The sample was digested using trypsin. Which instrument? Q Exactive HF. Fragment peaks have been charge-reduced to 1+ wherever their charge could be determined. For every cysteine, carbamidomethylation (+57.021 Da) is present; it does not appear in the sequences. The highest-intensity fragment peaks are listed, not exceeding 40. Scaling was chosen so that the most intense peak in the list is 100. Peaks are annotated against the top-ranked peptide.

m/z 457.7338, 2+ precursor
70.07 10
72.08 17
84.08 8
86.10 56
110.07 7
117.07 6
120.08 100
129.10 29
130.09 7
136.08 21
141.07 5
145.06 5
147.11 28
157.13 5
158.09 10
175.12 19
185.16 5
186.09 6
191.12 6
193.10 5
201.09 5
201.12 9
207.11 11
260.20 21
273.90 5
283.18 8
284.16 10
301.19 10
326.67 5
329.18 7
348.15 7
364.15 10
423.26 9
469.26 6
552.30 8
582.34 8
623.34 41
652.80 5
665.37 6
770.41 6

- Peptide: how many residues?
  Residues: 8.

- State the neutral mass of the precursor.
  Computed: 913.453 Da. Method: (m/z − 1.00728) × 2.

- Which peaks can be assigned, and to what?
  imm. K-NH3 84.08; imm. L/I 86.10; a2 117.07; imm. F 120.08; y1-H2O 129.10; y1-NH3 130.09; imm. Y 136.08; b2 145.06; y1 147.11; int AE 201.09; y2 260.20; int FAE 348.15; int AEY 364.15; y3 423.26; y4 552.30; y5 623.34; y6 770.41

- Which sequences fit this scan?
  GSFAEYLK - 0.99

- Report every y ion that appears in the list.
  y1, y2, y3, y4, y5 and y6.